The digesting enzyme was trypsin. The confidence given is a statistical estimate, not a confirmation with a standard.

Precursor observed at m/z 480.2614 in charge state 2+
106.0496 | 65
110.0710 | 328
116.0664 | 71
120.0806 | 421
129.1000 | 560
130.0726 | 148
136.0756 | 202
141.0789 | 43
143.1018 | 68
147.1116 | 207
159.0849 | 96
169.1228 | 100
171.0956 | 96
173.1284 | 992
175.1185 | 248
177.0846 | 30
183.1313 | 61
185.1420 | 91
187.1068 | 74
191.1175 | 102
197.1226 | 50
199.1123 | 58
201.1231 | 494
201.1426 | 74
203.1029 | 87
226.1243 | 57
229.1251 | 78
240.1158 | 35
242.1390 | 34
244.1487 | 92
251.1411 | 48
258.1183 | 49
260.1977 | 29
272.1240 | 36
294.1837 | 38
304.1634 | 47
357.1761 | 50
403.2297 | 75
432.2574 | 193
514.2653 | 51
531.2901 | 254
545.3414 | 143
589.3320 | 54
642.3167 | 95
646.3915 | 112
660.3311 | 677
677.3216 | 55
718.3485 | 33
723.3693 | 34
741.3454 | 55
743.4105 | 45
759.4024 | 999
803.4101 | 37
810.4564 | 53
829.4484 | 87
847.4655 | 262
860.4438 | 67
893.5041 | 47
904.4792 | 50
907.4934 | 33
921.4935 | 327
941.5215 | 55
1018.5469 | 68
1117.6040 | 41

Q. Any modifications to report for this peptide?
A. Negative.

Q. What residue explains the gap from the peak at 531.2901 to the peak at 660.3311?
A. The step is 129.0410; glutamate (E) has residue mass 129.0426 and matches it.

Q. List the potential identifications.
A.
- SLVEQVER: 99%

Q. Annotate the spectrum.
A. y(1) (175.1185); y(2) (304.1634); y(3) (403.2297); y(4) (531.2901); y(5) (660.3311); y(6) (759.4024); b(2) (201.1231); y(4)-NH3 (514.2653); y(5)-H2O (642.3167); a(2) (173.1284); internal-VEQ (357.1761)

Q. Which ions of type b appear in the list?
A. b2.